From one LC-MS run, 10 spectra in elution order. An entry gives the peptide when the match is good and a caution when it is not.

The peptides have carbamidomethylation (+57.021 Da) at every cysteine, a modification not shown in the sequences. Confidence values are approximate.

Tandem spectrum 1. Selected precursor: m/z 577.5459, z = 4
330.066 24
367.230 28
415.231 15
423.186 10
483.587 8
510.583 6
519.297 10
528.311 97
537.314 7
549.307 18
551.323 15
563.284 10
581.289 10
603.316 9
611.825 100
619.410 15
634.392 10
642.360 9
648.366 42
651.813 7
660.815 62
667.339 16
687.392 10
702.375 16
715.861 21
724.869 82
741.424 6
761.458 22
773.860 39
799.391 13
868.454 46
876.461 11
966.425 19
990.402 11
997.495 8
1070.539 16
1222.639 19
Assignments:
- 611.825: y11-H3PO4++
- 724.869: y13-H3PO4++
- 660.815: y11++
- 868.454: y8-H3PO4
- 648.366: b6
- 773.860: y13++
- 761.458: b7
- 966.425: y8
- 1222.639: y11-H3PO4
- 702.375: y6
- 551.323: b5
- 581.289: int. PEPKE
- 997.495: y9-H3PO4
- 651.813: y11-H2O++
First choice: VPKPEPIPEPKEPS(+79.97)PEKNSK
Estimated confidence: 85%
Elemental formula: C100H164N25O35P | Backbone bonds with an ion: 6 of 19 | Taxon: Homo sapiens | Observed mass: 2306.154 Da

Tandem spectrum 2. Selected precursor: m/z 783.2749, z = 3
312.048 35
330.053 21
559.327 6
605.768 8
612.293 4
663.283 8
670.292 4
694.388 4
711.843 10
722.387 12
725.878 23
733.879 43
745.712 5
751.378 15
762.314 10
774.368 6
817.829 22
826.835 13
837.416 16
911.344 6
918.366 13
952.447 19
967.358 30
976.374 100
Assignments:
- 952.447: y7
- 837.416: y6
- 826.835: y13-H3PO4++
- 722.387: y5
- 762.314: y12-H3PO4++
- 663.283: y10++
- 605.768: y9++
- 559.327: y4
First choice: S(+79.97)LDSDES(+79.97)EDEEDDYQQKR
Estimated confidence: 50%
Competing matches: SLDS(+79.97)DES(+79.97)EDEEDDYQQKR (40%)
Same sequence; the site is what is uncertain.
Taxon: Homo sapiens | Observed mass: 2346.803 Da

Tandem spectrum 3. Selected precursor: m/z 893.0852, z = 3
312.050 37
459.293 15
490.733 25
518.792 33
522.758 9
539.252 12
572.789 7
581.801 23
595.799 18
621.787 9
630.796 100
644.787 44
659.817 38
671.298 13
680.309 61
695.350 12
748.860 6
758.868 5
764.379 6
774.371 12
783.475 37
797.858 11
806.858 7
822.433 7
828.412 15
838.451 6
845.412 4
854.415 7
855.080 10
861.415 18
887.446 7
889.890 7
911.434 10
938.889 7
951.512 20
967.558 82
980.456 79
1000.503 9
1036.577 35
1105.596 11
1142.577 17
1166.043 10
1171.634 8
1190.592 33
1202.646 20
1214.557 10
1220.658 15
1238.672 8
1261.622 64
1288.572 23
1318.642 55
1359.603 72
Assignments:
- 967.558: y9
- 980.456: b9-H3PO4
- 1359.603: b12
- 1261.622: b12-H3PO4
- 680.309: b12++
- 1318.642: y12
- 644.787: b11++
- 659.817: y12++
- 783.475: y7
- 1036.577: y10-H3PO4
- 518.792: y10-H3PO4++
- 1190.592: b11-H3PO4
- 490.733: b9-H3PO4++
- 1288.572: b11
- 595.799: b11-H3PO4++
- 459.293: y4
- 1220.658: y12-H3PO4
- 671.298: b12-H2O++
- 774.371: b7
- 539.252: b10-H3PO4++
- 695.350: y13++
- 911.434: b8
- 938.889: b17-H2O++
- 806.858: b15-H3PO4++
First choice: TDSQSVRHS(+79.97)PIAPSS(+79.97)PSPQVLAQK
Estimated confidence: 85%
Elemental formula: C107H179N33O43P2 | Backbone bonds with an ion: 7 of 23 | Taxon: Homo sapiens | Observed mass: 2676.234 Da

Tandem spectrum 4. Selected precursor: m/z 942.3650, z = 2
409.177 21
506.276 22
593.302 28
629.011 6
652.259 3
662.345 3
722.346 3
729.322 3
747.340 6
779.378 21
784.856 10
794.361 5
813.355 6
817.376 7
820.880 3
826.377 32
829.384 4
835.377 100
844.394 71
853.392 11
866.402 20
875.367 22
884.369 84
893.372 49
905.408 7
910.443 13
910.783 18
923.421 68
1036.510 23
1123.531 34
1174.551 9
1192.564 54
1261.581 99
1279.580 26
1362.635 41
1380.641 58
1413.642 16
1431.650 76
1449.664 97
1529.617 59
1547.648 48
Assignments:
- 923.421: y9
- 1380.641: y14-H3PO4
- 1192.564: y12-H3PO4
- 893.372: prec-H3PO4++
- 1547.648: y15-H3PO4
- 1123.531: y11
- 593.302: y5
- 1279.580: y13-H3PO4
- 1036.510: y10
- 506.276: y4
- 779.378: y7
- 409.177: b4-H3PO4
- 866.402: y8
- 905.408: y9-H2O
- 722.346: y6
First choice: THS(+79.97)TSS(+79.97)SLGSGESPFSR
Estimated confidence: 50%
Competing matches: T(+79.97)HSTSS(+79.97)SLGSGESPFSR (30%); THS(+79.97)TSSS(+79.97)LGSGESPFSR (5%)
Same sequence; the site is what is uncertain.
Taxon: Homo sapiens | Observed mass: 1882.715 Da

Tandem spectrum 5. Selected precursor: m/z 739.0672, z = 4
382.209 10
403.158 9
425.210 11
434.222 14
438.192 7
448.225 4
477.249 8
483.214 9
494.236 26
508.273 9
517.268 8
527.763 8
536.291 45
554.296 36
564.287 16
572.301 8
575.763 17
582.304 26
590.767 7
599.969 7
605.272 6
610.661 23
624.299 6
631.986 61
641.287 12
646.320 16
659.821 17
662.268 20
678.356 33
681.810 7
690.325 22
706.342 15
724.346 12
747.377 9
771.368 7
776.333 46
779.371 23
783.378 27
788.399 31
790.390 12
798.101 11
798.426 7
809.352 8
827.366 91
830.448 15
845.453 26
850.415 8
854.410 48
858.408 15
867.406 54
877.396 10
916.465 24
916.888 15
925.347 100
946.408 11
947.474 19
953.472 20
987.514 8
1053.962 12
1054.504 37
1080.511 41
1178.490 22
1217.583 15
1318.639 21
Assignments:
- 867.406: y15++
- 854.410: y7
- 783.378: y6
- 582.304: b6-H3PO4
- 779.371: y13-H2O++
- 1318.639: y11
- 953.472: y8
- 662.268: b6-H2O
- 659.821: y11++
- 646.320: y5
- 1217.583: y10
- 858.408: y15-H2O++
- 724.346: y12++
- 477.249: y8++
- 527.763: y9++
- 517.268: y4
First choice: RAPSTS(+79.97)PS(+79.97)FEGTQETYTVAHEENVR
Estimated confidence: 35%
Competing matches: RAPS(+79.97)TSPS(+79.97)FEGTQETYTVAHEENVR (20%); RAPS(+79.97)TS(+79.97)PSFEGTQETYTVAHEENVR (15%); RAPST(+79.97)S(+79.97)PSFEGTQETYTVAHEENVR (10%)
Same sequence; the site is what is uncertain.
Observed mass: 2952.240 Da

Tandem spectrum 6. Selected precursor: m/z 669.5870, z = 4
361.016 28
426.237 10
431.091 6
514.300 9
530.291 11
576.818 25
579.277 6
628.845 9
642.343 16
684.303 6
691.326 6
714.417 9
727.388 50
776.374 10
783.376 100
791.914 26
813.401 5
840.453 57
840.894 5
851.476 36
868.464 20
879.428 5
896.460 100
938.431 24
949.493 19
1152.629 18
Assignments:
- 783.376: b7
- 896.460: b8
- 727.388: y14-H3PO4++
- 851.476: y8-H3PO4
- 791.914: y15-H3PO4++
- 576.818: y11-H3PO4++
- 868.464: a8
- 1152.629: y11-H3PO4
- 642.343: y12-H3PO4++
- 530.291: y5-H3PO4
- 426.237: y8-H3PO4++
- 776.374: y14++
- 714.417: y7-H3PO4
- 691.326: y12++
- 579.277: b5
- 879.428: b8-NH3
- 840.894: y15++
First choice: VIHDNFGIVEGLMTTVHAIT(+79.97)ATQK
Estimated confidence: 50%
Competing matches: VIHDNFGIVEGLMTTVHAITAT(+79.97)QK (40%)
Same sequence; the site is what is uncertain.
Taxon: Homo sapiens | Observed mass: 2674.319 Da

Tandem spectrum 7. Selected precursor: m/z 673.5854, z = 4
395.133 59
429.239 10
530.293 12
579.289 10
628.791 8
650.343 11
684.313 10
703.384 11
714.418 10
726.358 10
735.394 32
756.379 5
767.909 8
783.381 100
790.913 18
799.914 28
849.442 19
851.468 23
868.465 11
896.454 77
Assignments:
- 783.381: b7
- 896.454: b8
- 735.394: y14-H3PO4++
- 799.914: y15-H3PO4++
- 851.468: y8-H3PO4
- 849.442: y16-H3PO4++
- 530.293: y5-H3PO4
- 868.465: a8
- 650.343: y12-H3PO4++
- 579.289: b5
- 429.239: y4-H3PO4
- 726.358: b6
- 714.418: y7-H3PO4
First choice: VIHDNFGIVEGLM(+15.99)TTVHAITAT(+79.97)QK
Estimated confidence: 45%
Competing matches: VIHDNFGIVEGLM(+15.99)TTVHAIT(+79.97)ATQK (45%)
Same sequence; the site is what is uncertain.
Taxon: Homo sapiens | Observed mass: 2690.312 Da

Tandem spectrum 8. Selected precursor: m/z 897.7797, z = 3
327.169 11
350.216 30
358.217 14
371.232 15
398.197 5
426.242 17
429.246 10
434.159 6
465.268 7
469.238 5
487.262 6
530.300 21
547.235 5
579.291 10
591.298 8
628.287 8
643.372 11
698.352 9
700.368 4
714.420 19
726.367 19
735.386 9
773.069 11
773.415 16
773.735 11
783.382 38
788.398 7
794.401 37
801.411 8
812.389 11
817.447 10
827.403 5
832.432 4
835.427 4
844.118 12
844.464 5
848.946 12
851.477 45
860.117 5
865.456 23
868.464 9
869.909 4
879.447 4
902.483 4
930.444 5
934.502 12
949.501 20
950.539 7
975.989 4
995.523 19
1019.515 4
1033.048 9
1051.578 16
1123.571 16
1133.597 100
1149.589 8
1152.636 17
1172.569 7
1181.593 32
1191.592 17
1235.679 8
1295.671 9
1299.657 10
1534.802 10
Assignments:
- 851.477: y8-H3PO4
- 783.382: b7
- 1181.593: b11
- 350.216: b3
- 530.300: y5-H3PO4
- 714.420: y7-H3PO4
- 995.523: b9
- 726.367: b6
- 1152.636: y11-H3PO4
- 426.242: y8-H3PO4++
- 1051.578: y10-H3PO4
- 934.502: y18-H3PO4++
- 812.389: y7
- 643.372: y6-H3PO4
- 429.246: y4-H3PO4
- 579.291: b5
- 1299.657: y12-H3PO4
- 735.386: y14-H3PO4++
- 591.298: b11++
- 1149.589: y10
- 950.539: y9-H3PO4
- 879.447: b8-NH3
- 975.989: b18++
First choice: VIHDNFGIVEGLM(+15.99)TTVHAITAT(+79.97)QK
Estimated confidence: 70%
Competing matches: VIHDNFGIVEGLM(+15.99)TTVHAIT(+79.97)ATQK (25%)
Same sequence; the site is what is uncertain.
Taxon: Homo sapiens | Observed mass: 2690.317 Da

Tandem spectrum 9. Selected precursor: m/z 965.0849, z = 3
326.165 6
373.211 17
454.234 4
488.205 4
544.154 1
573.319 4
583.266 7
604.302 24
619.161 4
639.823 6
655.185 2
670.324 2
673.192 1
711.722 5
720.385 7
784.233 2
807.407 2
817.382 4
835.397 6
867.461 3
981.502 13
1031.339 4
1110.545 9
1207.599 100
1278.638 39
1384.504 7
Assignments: no ion series assigned
First choice: none found
Observed mass: 2892.233 Da

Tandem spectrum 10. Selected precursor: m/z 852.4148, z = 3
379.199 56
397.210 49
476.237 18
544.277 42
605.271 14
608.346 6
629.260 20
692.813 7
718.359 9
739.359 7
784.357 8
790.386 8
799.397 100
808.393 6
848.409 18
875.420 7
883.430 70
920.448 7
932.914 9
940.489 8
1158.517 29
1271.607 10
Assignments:
- 799.397: b14-H3PO4++
- 883.430: y14++
- 379.199: b4-H2O
- 397.210: b4
- 848.409: b14++
- 790.386: b7
- 784.357: b13++
First choice: (-17.03)-QTIAHQQQQLT(+79.97)NLQMAAQRQR
Estimated confidence: 45%
Competing matches: (-17.03)-QT(+79.97)IAHQQQQLTNLQMAAQRQR (10%)
Same sequence; the site is what is uncertain.
Observed mass: 2554.223 Da

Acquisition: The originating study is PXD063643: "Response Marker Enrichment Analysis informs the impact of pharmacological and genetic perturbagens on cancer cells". organism=Homo sapiens. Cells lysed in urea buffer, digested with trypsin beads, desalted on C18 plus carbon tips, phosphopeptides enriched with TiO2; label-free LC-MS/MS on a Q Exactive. Sample conditions: strain: P31/FUJ; material: acute myeloid leukaemia cell line cells; health: acute myeloid leukaemia; treatment: cytarabine; dose: 2 µM; time: 24 h; extract: phosphopeptide enrichment (TiO2). Proteins were digested with trypsin. Recorded on Q Exactive.